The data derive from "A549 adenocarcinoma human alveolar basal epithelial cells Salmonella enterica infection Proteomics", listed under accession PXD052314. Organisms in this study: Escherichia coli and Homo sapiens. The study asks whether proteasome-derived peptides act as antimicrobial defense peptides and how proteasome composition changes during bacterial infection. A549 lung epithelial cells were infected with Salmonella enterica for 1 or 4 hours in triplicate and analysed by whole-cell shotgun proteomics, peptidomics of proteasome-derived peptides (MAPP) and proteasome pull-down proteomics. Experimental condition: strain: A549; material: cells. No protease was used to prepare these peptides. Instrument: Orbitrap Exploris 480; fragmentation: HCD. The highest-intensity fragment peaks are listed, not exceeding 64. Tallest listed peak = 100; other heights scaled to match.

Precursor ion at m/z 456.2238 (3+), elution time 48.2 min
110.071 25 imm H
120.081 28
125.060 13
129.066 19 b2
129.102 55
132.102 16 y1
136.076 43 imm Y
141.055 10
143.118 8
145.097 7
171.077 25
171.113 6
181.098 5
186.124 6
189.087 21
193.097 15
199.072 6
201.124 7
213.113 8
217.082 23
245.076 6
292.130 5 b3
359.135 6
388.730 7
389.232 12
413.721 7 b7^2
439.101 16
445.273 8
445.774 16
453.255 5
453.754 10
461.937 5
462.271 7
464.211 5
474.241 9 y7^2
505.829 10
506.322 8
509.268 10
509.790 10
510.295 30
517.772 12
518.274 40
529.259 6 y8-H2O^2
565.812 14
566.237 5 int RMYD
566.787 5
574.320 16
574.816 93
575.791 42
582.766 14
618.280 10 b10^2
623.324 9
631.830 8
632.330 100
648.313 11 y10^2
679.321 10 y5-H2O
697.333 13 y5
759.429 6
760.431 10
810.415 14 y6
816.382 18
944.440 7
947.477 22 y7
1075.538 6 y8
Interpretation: AGYQHIRMYDL
Est. probability: 0.99
Close rivals: none
PTMs: none
Formula: C61H91N17O17S
Precursor mass error: -0.3 ppm
Cleavages seen: 8 of 10
Protein's organism: Homo sapiens